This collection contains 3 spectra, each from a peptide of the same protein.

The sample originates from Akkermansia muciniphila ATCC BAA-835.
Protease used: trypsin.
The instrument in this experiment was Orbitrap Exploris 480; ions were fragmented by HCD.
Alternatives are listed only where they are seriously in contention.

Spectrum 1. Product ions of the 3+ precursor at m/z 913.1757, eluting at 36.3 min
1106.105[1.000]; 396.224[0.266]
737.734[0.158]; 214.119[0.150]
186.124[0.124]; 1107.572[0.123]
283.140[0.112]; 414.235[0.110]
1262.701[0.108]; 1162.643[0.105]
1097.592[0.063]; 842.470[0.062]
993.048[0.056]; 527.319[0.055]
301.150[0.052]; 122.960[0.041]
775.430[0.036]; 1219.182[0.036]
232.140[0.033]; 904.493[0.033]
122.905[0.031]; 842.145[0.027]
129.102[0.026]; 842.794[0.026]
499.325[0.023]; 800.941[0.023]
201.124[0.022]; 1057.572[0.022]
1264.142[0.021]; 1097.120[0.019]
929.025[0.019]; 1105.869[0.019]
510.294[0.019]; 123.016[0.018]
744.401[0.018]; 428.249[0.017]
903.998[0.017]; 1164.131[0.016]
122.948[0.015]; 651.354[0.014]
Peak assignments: [(232.140, "y2"), (651.354, "y11^2+"), (744.401, "y13^2+"), (800.941, "y14^2+"), (929.025, "y16^2+"), (993.048, "y18^2+"), (1057.572, "y19^2+"), (1106.105, "y20^2+"), (1162.643, "y21^2+"), (1219.182, "y22^2+"), (1262.701, "y23^2+"), (214.119, "b2"), (301.150, "b3"), (414.235, "b4"), (527.319, "b5"), (1097.592, "y20-17^2+"), (283.140, "b3-18"), (396.224, "b4-18"), (510.294, "b5-17"), (186.124, "a2"), (499.325, "a5"), (201.124, "int SL")]
Peptide candidates:
  NVSLIPEGAQKLSVPEFNRLALEGR, 0.99

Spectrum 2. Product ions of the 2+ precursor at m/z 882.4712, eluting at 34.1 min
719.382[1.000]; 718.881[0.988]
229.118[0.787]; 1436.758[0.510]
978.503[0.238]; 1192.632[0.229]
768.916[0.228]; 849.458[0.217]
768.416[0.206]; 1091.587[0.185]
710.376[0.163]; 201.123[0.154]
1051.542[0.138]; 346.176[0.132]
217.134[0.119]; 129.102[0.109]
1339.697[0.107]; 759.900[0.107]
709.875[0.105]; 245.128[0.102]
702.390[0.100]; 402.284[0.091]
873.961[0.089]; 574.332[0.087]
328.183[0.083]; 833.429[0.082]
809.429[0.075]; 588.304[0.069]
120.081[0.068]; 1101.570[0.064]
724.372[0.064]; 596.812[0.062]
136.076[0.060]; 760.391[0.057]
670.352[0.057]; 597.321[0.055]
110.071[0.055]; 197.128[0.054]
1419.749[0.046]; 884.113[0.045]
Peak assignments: [(402.284, "y3"), (574.332, "y5"), (702.390, "y6"), (849.458, "y7"), (978.503, "y8"), (1091.587, "y9"), (1192.632, "y10"), (1339.697, "y11"), (670.352, "y11^2+"), (1436.758, "y12"), (718.881, "y12^2+"), (768.416, "y13^2+"), (229.118, "b2"), (328.183, "b3"), (129.102, "y1-18"), (588.304, "y10-17^2+"), (709.875, "y12-18^2+"), (759.900, "y13-17^2+"), (201.123, "a2"), (873.961, "parent-17^2+"), (197.128, "int VP"), (217.134, "int PF-28"), (245.128, "int PF"), (346.176, "int PFT"), (120.081, "Imm-F"), (710.376, "y12-18^2+ iso1"), (719.382, "y12^2+ iso1"), (768.916, "y13^2+ iso1")]
Peptide candidates:
  VEVPFTLEFQGDRVK, 0.99

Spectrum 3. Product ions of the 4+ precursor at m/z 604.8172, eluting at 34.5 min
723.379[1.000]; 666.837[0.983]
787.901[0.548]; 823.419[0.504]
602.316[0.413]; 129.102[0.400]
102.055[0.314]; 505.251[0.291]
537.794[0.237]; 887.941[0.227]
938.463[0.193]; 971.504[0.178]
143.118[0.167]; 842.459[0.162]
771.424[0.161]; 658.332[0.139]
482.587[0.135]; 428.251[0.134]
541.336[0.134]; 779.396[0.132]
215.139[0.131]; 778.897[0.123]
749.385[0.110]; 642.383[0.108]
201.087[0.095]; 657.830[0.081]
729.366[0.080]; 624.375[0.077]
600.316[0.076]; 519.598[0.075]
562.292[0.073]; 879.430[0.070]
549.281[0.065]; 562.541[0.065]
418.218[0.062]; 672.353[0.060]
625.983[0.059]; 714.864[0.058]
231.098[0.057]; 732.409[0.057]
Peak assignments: [(418.218, "y3"), (505.251, "y4"), (732.409, "y6"), (537.794, "y9^2+"), (602.316, "y10^2+"), (666.837, "y11^2+"), (723.379, "y12^2+"), (482.587, "y12^3+"), (787.901, "y13^2+"), (823.419, "y14^2+"), (549.281, "y14^3+"), (887.941, "y15^2+"), (938.463, "y16^2+"), (625.983, "y16^3+"), (749.385, "y19^3+"), (562.292, "y19^4+"), (428.251, "b4"), (541.336, "b5"), (642.383, "b6"), (771.424, "b7"), (842.459, "b8"), (971.504, "b9"), (657.830, "y11-18^2+"), (714.864, "y12-17^2+"), (778.897, "y13-18^2+"), (879.430, "y15-17^2+"), (624.375, "b6-18"), (143.118, "a2"), (600.316, "parent-18^4+"), (201.087, "int EA"), (215.139, "int IT"), (231.098, "int TE"), (102.055, "Imm-E"), (562.541, "y19^4+ iso1"), (779.396, "y13-18^2+ iso1")]
Peptide candidates:
  GLKEITEAELEEARDKVSWGR, 0.99

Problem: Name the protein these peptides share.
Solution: ATP-dependent zinc metalloprotease FtsH (ftsH, B2UMY1).

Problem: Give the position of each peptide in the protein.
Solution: NVSLIPEGAQKLSVPEFNRLALEGR (142-166), VEVPFTLEFQGDRVK (211-225), GLKEITEAELEEARDKVSWGR (517-537).

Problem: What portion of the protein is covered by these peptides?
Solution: 8%, that is 61 of 812 residues.